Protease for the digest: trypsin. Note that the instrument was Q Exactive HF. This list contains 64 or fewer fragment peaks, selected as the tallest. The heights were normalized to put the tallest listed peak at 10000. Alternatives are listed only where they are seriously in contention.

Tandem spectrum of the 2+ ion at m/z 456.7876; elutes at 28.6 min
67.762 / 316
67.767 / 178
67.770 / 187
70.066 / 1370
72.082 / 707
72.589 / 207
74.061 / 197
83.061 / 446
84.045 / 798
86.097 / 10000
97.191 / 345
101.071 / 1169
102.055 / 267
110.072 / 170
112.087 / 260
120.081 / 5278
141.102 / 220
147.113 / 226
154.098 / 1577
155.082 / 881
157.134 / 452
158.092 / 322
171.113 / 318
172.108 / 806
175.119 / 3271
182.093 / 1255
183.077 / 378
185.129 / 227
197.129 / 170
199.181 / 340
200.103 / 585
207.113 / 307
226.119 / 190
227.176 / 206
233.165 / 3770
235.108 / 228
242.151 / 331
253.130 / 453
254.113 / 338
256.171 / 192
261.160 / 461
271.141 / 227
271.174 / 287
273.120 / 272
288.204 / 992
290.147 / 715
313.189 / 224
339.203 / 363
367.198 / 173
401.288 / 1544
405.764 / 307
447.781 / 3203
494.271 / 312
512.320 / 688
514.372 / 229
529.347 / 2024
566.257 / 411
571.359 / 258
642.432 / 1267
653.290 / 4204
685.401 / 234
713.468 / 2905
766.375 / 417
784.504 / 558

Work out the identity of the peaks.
{"86.097": "imm(L/I)", "175.119": "y_1", "447.781": "precursor-H2O++", "713.468": "y_6", "529.347": "y_4", "401.288": "y_3", "642.432": "y_5", "182.093": "b_2-H2O", "101.071": "a_1", "288.204": "y_2", "172.108": "a_2", "84.045": "imm(Q-NH3)", "512.320": "y_4-NH3", "200.103": "b_2", "784.504": "y_7", "253.130": "b_3-H2O", "157.134": "AL-CO internal", "183.077": "b_2-NH3", "199.181": "IL-CO internal", "254.113": "b_3-NH3", "242.151": "LQ internal", "158.092": "y_1-NH3", "494.271": "b_5-H2O", "271.174": "y_2-NH3", "112.087": "imm(R-NH3)", "185.129": "AL internal", "271.141": "b_3", "313.189": "ALQ internal", "227.176": "IL internal", "367.198": "b_4-NH3"}

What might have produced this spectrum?
QAALQILR
Conf.: 0.99

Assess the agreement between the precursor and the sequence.
The calculated m/z comes out at 456.7849, for an error of +5.9 ppm.

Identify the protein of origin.
Apolipophorins (Q9U943, Locusta migratoria), residues 522 to 529.

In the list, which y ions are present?
y1, y2, y3, y4, y5, y6 and y7.